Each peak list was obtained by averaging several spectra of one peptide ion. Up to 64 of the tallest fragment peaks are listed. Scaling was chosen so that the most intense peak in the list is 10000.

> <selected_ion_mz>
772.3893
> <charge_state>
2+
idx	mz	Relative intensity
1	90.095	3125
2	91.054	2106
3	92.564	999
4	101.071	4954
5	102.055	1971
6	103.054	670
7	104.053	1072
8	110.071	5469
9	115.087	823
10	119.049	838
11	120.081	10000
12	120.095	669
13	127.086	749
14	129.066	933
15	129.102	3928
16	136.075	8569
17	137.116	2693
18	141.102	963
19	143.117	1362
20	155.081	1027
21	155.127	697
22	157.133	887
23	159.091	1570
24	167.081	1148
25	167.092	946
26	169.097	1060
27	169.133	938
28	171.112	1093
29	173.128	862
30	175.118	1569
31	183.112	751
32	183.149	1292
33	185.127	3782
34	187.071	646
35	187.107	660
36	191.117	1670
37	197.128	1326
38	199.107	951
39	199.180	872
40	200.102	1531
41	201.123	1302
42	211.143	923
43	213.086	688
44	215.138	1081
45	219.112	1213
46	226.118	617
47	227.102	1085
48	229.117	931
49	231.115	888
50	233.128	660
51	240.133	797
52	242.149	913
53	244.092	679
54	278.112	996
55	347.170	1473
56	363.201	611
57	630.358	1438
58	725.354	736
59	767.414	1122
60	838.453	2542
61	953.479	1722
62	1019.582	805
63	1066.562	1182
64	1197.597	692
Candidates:
#1 FAQMLDAHANFLR(+10.01): 0.99
Modifications: a heavy SILAC label on R13
Elemental formula: C63[13C]6H104N16[15N]4O18S
Calculated monoisotopic mass: 1542.7641 Da
Explained intensity: 37%
Bond coverage: 8 of 12
Protein match: Peptidoglycan-associated lipoprotein (pal, P0A912)
Species: Escherichia coli
Order not shown by the fragments: F1-A2, A9-L12
Peak annotations: 185.127 -> y1, 630.358 -> y5, 767.414 -> y6, 838.453 -> y7, 953.479 -> y8, 1066.562 -> y9, 1197.597 -> y10, 219.112 -> b2, 347.170 -> b3, 191.117 -> a2, 101.071 -> imm. Q, 104.053 -> imm. M, 110.071 -> imm. H, 120.081 -> imm. F

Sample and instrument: Sample origin: Escherichia coli. The peptide ions were fragmented by HCD.